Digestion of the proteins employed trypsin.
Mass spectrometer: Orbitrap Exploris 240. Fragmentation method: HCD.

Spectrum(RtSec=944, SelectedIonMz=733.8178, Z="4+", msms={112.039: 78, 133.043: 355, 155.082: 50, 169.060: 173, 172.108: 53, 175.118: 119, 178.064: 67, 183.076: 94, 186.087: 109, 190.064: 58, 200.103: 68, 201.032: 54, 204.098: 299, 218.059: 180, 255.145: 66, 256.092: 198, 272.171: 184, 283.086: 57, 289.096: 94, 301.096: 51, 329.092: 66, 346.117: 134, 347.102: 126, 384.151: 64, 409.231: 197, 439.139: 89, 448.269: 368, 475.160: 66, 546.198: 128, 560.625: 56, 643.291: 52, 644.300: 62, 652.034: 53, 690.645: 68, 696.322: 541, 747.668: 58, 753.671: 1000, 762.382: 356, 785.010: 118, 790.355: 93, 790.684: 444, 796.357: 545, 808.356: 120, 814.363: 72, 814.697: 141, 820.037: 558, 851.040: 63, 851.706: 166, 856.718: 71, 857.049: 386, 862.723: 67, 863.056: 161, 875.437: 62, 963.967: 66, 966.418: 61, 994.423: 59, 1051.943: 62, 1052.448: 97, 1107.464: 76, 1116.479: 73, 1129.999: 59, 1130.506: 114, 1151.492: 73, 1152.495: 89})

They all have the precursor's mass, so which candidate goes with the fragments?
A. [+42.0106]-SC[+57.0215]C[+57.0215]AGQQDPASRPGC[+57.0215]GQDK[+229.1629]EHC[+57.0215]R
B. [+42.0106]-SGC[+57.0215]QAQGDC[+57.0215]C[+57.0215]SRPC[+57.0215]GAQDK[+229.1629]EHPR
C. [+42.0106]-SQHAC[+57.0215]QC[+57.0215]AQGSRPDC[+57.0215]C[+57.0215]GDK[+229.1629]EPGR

Choice B, [+42.0106]-SGC[+57.0215]QAQGDC[+57.0215]C[+57.0215]SRPC[+57.0215]GAQDK[+229.1629]EHPR. Matching the b and y ions to the spectrum gives 1 for A, 16 for B and 1 for C.

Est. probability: 99%
Matched peaks:
- Imm-C(cam), 133.04
- b2-H2O, 169.06
- internal QA-CO, 172.11
- y1, 175.12
- internal QG, 186.09
- internal GC[+57.0215]-CO, 190.06
- internal QA, 200.10
- internal GC[+57.0215], 218.06
- y2-NH3, 255.15
- y2, 272.17
- internal C[+57.0215]Q, 289.10
- b3-H2O, 329.09
- internal GC[+57.0215]Q, 346.12
- b3, 347.10
- y3, 409.23
- y5++, 448.27
- b4, 475.16
- b5, 546.20
- y12+++, 560.63
- y15+++, 696.32
- y17+++, 753.67
- y11++, 762.38
- y18+++, 796.36
- y19+++, 820.04
- y20+++, 862.72
- y20+++ 13C, 863.06
- y13-NH3++, 875.44
- y14++, 963.97
- y17++, 1130.00
- y17++ 13C, 1130.51